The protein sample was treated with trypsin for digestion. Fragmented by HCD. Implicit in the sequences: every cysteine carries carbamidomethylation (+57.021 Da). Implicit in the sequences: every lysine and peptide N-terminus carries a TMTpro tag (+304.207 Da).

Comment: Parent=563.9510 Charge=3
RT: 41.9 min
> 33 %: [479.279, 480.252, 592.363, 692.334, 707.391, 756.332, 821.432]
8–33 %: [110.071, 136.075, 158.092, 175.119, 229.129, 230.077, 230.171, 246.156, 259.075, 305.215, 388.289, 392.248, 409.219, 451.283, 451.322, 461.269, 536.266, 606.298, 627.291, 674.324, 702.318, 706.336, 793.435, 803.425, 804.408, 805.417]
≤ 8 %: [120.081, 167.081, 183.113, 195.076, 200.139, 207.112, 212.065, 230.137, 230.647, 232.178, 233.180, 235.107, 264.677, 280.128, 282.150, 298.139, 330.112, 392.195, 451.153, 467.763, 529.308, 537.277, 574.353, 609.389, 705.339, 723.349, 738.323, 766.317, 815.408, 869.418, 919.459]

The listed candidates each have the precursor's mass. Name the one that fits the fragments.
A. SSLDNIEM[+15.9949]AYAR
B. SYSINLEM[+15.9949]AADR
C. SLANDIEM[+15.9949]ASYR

A (SSLDNIEM[+15.9949]AYAR). Matched b and y ions per candidate: 12 for A, 2 for B and 2 for C.

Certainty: confident
Fragment ions:
mz,ion
692.334,y6-64
821.432,b5
707.391,b4
479.279,b2
756.332,y6
480.252,y4
592.363,b3
175.119,y1
627.291,y5
461.269,b2-18
392.248,b1
409.219,y3
136.075,Y immonium
305.215,whole tag
246.156,y2
805.417,y7-64
230.077,int DN
793.435,a5
804.408,b5-17
229.129,y2-17
158.092,y1-17
451.283,a2
803.425,b5-18
738.323,y6-18
235.107,int AY
574.353,b3-18
919.459,y8-64
392.195,y3-17
207.112,int AY-28
869.418,y7